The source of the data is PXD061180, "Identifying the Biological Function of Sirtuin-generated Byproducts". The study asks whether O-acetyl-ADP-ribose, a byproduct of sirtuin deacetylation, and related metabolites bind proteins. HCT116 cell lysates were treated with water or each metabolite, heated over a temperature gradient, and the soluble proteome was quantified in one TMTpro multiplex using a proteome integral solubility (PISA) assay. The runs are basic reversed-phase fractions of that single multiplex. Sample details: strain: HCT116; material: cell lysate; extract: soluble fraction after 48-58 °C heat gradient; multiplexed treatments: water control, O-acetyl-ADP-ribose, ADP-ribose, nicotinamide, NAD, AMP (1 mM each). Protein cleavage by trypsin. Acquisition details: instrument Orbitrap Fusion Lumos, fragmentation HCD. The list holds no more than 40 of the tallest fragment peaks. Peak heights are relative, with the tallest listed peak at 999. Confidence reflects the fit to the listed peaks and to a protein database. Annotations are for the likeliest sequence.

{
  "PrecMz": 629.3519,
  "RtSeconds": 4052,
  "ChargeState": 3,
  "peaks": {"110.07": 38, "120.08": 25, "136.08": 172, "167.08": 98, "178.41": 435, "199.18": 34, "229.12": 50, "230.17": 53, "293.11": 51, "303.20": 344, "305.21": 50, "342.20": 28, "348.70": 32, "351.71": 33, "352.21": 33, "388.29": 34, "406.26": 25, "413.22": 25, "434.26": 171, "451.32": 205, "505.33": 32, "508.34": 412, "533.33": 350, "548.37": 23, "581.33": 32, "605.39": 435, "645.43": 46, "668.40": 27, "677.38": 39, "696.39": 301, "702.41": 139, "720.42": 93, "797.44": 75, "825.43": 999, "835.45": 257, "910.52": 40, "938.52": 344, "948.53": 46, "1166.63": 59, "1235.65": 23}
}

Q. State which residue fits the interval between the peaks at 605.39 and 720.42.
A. The gap equals 115.03 and corresponds to serine (S) with formylation, which has a residue mass of 115.03.

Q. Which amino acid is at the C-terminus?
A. Lysine (K).

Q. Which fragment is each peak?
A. {"451.32": "y1", "508.34": "y2", "605.39": "y3", "303.20": "y3^2+", "720.42": "y4", "835.45": "y5", "948.53": "y6", "434.26": "b1", "533.33": "b2", "696.39": "b3", "825.43": "b4", "938.52": "b5", "1166.63": "b7", "702.41": "y4-18", "351.71": "y4-18^2+", "406.26": "a1", "505.33": "a2", "668.40": "a3", "797.44": "a4", "910.52": "a5", "229.12": "int LD", "293.11": "int YE", "342.20": "int LLD", "136.08": "imm Y", "305.21": "whole tag"}

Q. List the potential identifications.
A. (tmtpro)-EVYELLDS(fo)PGK(tmtpro)
Confidence: highly likely, 90%

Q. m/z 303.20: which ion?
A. That peak, m/z 303.20, is y3^2+: the last 3 residues (PGK), charge 2+.

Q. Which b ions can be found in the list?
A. b1, b2, b3, b4, b5 and b7.

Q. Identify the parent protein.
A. Bifunctional phosphoribosylaminoimidazole carboxylase/phosphoribosylaminoimidazole succinocarboxamide synthetase (PAICS, P22234), residues 20 to 30.